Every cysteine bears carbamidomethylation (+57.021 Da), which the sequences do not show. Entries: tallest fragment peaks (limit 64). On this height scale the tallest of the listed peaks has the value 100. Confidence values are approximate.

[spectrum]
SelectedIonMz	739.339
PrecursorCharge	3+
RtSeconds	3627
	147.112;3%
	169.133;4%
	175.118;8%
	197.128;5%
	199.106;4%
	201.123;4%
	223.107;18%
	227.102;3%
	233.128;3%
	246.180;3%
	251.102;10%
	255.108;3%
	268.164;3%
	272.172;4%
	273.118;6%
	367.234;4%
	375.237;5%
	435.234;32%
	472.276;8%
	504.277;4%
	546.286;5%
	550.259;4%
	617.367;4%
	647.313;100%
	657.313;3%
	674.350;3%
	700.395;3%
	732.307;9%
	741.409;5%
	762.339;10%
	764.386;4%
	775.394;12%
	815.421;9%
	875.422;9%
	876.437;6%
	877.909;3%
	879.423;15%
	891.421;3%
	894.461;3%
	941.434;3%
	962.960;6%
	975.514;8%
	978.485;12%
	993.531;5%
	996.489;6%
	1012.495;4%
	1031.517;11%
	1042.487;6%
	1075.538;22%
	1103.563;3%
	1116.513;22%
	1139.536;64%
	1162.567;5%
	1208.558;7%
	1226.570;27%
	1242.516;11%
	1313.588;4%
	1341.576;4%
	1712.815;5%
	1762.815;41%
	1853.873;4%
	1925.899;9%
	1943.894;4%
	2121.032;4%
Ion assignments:
y1 +R 175.118
y2 +P 272.172
y3 +Y 435.234
y4 +D 550.259
y5 +P 647.313
y6 +D 762.339
y7 +L 875.422
y9 +GV 1031.517
y15 1943.894
b3 +GSQ 273.118
b7 941.434
b10 +EDG 1242.516
b11 +V 1341.576
y14-H2O 1762.815
y15-H2O 1925.899
b3-H2O 255.108
a11 1313.588
Suggested sequence: GSQYW(+15.99)RFEDGVLDPDYPR (70%); else something unlisted (30%)

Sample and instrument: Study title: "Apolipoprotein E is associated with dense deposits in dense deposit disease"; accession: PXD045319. The sample material stems from Homo sapiens. Sample conditions: material: laser-microdissected glomeruli (FFPE kidney biopsy); clinical group: dense deposit disease. Proteolysis: trypsin.